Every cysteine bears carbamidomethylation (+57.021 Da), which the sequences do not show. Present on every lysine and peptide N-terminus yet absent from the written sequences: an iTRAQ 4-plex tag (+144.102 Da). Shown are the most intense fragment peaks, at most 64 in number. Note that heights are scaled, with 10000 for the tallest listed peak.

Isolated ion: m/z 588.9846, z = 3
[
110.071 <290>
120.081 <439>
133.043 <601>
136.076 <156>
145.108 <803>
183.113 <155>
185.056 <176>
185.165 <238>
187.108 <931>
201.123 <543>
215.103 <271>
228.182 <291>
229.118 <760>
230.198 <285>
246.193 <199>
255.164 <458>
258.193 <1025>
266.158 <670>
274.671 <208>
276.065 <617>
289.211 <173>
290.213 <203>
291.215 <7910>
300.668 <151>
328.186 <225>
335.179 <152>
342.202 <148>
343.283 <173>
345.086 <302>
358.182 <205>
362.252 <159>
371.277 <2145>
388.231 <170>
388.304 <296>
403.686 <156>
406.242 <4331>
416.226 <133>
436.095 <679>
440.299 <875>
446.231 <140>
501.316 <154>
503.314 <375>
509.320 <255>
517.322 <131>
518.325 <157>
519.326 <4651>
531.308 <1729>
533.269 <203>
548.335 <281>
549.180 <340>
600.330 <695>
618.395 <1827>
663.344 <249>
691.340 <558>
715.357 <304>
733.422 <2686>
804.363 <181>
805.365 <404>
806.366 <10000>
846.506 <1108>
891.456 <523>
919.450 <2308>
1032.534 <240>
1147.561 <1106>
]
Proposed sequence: LICCDILDVLDK (0.99)
Modifications: only the fixed ones | Formula: C71[13C]6H133N17[15N]2O23S2 | Monoisotopic mass: 1763.9405 Da | Precursor mass error: -4.8 ppm | Explained intensity: 85% | Bonds covered: 11 of 11 | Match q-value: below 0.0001 | Source protein: 14-3-3 protein epsilon (Ywhae, P62259) | Protein positions: 95-106 | Species: Mus musculus | Precursor neutral mass: 1763.932 Da
Annotation: 291.22 is y1, 406.24 is y2, 519.33 is y3, 618.40 is y4, 733.42 is y5, 846.51 is y6, 258.19 is b1, 371.28 is b2, 531.31 is b3, 691.34 is b4, 806.37 is b5, 919.45 is b6, 1032.53 is b7, 1147.56 is b8, 388.23 is y2-H2O, 501.32 is y3-H2O, 230.20 is a1, 343.28 is a2, 503.31 is a3, 663.34 is a4, 891.46 is a6, 187.11 is int. DV-CO, 201.12 is int. DI-CO, 215.10 is int. DV, 229.12 is int. DI, 276.07 is int. CD, 328.19 is int. LDV, 342.20 is int. DIL, 436.10 is int. CCD, 549.18 is int. ICCD, 133.04 is imm C(cam), 145.11 is whole tag

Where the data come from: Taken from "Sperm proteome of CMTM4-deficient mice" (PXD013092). Source organism: Mus musculus. Experimental condition: material: sperm; itraq mix: Cmtm4 knockout and wild type. The digest was prepared with trypsin. For these measurements the instrument was Q Exactive.